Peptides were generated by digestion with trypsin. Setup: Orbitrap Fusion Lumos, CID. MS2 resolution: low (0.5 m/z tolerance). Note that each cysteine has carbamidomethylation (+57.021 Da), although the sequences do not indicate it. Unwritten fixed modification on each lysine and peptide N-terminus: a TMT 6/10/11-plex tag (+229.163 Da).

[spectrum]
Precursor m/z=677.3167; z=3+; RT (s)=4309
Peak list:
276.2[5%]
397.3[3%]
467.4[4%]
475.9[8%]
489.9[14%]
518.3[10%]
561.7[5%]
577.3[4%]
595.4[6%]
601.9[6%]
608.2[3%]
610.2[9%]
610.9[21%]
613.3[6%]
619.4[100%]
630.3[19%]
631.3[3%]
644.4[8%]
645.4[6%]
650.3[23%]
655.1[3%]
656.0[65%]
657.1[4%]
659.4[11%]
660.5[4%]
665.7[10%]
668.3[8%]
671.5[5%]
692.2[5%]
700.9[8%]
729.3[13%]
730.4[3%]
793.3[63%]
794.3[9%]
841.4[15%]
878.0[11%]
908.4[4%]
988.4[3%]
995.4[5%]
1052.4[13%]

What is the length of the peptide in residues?
Residue count: 17.

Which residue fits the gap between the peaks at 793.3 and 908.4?
Delta = 115.1; match: aspartate (D) (residue mass 115.0).

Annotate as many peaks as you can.
y2+ = 276.2 | y7+ = 793.3 | y8+ = 908.4 | y9+ = 995.4 | y10+ = 1052.4 | y11++ = 595.4 | y13++ = 700.9 | b4+ = 630.3 | b6+ = 841.4 | b9++ = 561.7 | b10++ = 619.4 | b11++ = 668.3 | b15++ = 878.0 | b10-H2O++ = 610.2 | b7++ or y9-NH3++ = 489.9 | parent-H2O+++ = 671.5 | b4+ M+1 = 631.3 | y7+ M+1 = 794.3

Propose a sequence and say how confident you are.
GLTEPNHGSDPGSM[Oxidation]ETR, 90%; alternatively GLTEPNHGSDP[Oxidation]GSMETR, 10%

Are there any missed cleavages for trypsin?
Missed sites: 0.

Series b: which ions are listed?
b4, b6, b9, b10, b11 and b15.

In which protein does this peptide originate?
Glutaryl-CoA dehydrogenase, mitochondrial (Gcdh, A6IY64), residues 187 to 203.